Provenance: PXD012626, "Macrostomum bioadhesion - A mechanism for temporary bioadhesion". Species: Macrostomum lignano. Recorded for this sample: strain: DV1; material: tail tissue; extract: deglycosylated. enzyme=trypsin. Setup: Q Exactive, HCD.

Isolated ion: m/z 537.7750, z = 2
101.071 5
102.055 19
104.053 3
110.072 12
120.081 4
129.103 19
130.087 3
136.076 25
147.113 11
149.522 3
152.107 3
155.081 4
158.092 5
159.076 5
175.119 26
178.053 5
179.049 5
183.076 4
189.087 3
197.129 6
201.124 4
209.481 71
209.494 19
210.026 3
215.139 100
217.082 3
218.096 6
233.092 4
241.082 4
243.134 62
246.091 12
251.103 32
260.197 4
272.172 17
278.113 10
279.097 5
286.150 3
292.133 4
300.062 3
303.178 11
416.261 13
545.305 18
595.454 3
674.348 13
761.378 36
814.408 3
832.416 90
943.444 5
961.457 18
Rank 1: LEASEELQR (prob. 0.99)
Modifications: none
Theoretical neutral mass: 1073.5353 Da
Share of listed intensity explained: 59%
Fragment ions: {"215.139": "a2", "832.416": "y7", "243.134": "b2", "761.378": "y6", "175.119": "y1", "102.055": "immonium E", "961.457": "y8", "545.305": "y4", "416.261": "y3", "674.348": "y5", "303.178": "y2", "101.071": "immonium Q", "158.092": "y1-NH3", "159.076": "internal AS", "943.444": "y8-H2O", "814.408": "y7-H2O", "286.150": "y2-NH3", "217.082": "internal SE", "189.087": "internal SE-CO"}